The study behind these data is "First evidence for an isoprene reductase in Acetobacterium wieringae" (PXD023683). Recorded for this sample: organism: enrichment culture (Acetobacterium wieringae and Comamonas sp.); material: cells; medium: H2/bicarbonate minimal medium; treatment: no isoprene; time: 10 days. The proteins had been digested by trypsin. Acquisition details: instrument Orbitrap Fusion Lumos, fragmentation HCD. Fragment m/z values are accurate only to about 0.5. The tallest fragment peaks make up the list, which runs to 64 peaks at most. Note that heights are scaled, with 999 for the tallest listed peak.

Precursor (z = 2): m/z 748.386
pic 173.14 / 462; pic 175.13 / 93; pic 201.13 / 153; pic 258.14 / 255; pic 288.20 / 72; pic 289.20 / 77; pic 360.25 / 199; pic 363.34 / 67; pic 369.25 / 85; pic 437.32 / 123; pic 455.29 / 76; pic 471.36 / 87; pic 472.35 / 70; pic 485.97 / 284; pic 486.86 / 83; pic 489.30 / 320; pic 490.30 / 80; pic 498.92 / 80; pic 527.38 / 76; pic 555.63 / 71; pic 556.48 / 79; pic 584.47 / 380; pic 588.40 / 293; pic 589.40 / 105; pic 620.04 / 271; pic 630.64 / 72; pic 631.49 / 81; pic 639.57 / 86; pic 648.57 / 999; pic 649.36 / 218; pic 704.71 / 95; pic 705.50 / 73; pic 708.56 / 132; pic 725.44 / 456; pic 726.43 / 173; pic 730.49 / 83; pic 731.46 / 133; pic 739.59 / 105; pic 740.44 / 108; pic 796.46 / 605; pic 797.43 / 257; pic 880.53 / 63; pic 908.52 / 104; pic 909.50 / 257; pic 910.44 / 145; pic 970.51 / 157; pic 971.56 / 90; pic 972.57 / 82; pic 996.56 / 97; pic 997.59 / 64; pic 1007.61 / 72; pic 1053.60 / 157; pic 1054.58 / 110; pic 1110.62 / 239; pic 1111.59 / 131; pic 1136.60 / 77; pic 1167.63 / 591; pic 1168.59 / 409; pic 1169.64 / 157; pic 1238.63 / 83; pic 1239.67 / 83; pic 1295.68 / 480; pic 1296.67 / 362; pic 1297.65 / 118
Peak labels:
a2: 173.14
y1: 175.13
b2: 201.13
b3: 258.14
y3: 289.20
y4: 360.25
b5-NH3: 369.25
y9 2+: 455.29
y5-H2O: 471.36
y5: 489.30
y5 isotope: 490.30
y10 2+: 498.92
y11 2+: 527.38
y13 2+: 584.47
y6: 588.40
y6 isotope: 589.40
y14 2+: 620.04
y15 2+: 648.57
y7: 725.44
y7 isotope: 726.43
prec-H2O 2+: 739.59
y8: 796.46
y8 isotope: 797.43
a11: 880.53
b11: 908.52
y9: 909.50
y9 isotope: 910.44
y10: 996.56
y10 isotope: 997.59
b12: 1007.61
y11: 1053.60
y11 isotope: 1054.58
y12: 1110.62
y12 isotope: 1111.59
b13: 1136.60
y13: 1167.63
y13 isotope: 1168.59
y14: 1238.63
y15: 1295.68
y15 isotope: 1296.67
Candidate: SIGAGGGSIAHVEAGGR
Confidence in the match: firm
Chemical formula: C61H102N22O22; Cleavages seen: 14 of 16; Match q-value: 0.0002; Stretches of unproven order: S1-I2